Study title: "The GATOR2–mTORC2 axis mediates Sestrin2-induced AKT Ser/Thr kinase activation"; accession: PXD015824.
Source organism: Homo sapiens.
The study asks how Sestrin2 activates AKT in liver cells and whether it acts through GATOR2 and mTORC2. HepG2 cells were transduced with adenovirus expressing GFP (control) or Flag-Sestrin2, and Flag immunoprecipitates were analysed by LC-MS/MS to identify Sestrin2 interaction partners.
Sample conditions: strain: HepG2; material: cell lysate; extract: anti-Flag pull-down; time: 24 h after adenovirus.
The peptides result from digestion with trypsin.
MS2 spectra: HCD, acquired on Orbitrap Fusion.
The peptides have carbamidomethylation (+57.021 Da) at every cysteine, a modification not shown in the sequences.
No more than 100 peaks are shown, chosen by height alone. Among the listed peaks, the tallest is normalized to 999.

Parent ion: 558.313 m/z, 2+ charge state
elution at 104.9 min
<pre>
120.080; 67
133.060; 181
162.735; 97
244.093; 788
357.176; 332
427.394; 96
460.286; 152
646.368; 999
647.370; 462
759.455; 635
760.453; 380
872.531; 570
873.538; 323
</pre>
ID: DQLIWSVVR
Confidence in the match: 99%
PTMs: none
Chemical formula: C51H82N14O14
Calculated monoisotopic mass: 1114.6135 Da
Backbone bonds with an ion: 4 of 8
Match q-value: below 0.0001
Source protein: Intermembrane lipid transfer protein VPS13C (VPS13C, Q709C8)
Protein positions: 3395-3403
Precursor neutral mass: 1114.611 Da
Residues the ladder does not order: D1-Q2, S6-R9
What each peak is:
244.09	b2
357.18	b3
460.29	y4
646.37	y5
647.37	y5 13C
759.46	y6
760.45	y6 13C
872.53	y7
873.54	y7 13C